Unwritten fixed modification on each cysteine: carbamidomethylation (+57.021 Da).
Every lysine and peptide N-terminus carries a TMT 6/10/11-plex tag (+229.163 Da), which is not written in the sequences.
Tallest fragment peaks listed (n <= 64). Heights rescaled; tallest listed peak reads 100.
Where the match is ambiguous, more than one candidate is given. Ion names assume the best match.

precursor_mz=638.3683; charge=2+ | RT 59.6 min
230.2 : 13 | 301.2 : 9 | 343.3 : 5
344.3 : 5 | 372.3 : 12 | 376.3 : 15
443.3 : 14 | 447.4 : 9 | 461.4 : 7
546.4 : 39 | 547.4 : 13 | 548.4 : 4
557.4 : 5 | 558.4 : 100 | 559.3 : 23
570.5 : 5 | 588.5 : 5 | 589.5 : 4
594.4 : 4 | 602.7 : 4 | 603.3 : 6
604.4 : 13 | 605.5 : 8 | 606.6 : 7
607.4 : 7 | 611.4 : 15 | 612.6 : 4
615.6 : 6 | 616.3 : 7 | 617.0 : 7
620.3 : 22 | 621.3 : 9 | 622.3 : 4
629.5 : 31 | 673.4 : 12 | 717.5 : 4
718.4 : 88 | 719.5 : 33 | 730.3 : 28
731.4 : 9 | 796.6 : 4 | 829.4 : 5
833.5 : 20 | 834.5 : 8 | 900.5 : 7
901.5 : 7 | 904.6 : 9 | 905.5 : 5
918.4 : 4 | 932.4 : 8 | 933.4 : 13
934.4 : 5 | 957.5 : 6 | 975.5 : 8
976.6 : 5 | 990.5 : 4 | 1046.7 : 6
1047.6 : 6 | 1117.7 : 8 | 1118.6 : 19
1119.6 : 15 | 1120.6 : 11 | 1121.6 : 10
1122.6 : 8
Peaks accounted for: b1 301.2; b2 372.3; y1 376.3; b3 443.3; y2 447.4; y3 546.4; y3 isotope 547.4; b4 558.4; b4 isotope 559.3; prec-H2O 2+ 629.5; y5 718.4; y5 isotope 719.5; b6 730.3; b6 isotope 731.4; b7 829.4; y6 833.5; y6 isotope 834.5; b8 900.5; y7 904.6; y7 isotope 905.5; y8-H2O 957.5; y8 975.5; y8 isotope 976.6
Possible identities:
#1 AAAN(+0.98)GDVAK (confidence 0.98)
Mods: deamidation on N4
Elemental formula: C49[13C]8H96N12[15N]2O18
Theoretical neutral mass: 1274.7236 Da
Precursor mass error: -1.2 ppm
Backbone bonds with an ion: 7 of 8
Source protein: E3 ubiquitin-protein ligase MIB1 (MIB1, Q86YT6)
Protein's organism: Homo sapiens
Measured neutral mass: 1274.722 Da
Residues whose order the peaks leave open: G5-D6

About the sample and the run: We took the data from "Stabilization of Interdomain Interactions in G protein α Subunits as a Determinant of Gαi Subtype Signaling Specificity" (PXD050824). Derived from Homo sapiens. enzyme=trypsin. These are CID spectra acquired on Orbitrap Fusion. Fragment m/z values are accurate only to about 0.5.